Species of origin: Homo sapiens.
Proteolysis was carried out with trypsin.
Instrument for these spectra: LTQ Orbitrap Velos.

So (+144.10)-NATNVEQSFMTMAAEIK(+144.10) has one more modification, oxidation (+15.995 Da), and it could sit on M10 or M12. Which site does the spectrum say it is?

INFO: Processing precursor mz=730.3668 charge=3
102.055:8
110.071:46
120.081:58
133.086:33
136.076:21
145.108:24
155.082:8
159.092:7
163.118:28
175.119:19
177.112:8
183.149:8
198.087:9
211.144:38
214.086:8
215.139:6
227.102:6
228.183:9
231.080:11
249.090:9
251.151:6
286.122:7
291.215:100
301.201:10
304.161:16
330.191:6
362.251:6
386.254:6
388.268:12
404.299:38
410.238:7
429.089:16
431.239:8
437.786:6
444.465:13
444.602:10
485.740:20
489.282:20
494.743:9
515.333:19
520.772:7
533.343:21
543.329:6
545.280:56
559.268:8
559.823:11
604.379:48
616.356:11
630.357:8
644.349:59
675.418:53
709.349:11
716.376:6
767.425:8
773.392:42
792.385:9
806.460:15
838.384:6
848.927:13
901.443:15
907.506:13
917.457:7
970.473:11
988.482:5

On the basis of y6 at 806.460 and y7 at 907.506, the site that fits is M10, not M12. The peptide is (+144.10)-NATNVEQSFM(+15.99)TMAAEIK(+144.10); the site is M10.

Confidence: 99%
Marked peaks:
291.215 y1
644.349 b5
120.081 F immonium
545.280 b4
675.418 y5
604.379 y4
773.392 b6
404.299 y2
533.343 y3
515.333 y3-H2O
806.460 y6
901.443 b7
907.506 y7
231.080 internal M(+15.99)T-H2O
970.473 b8-H2O
616.356 a5
249.090 internal M(+15.99)T
102.055 E immonium
431.239 b3
330.191 b2
988.482 b8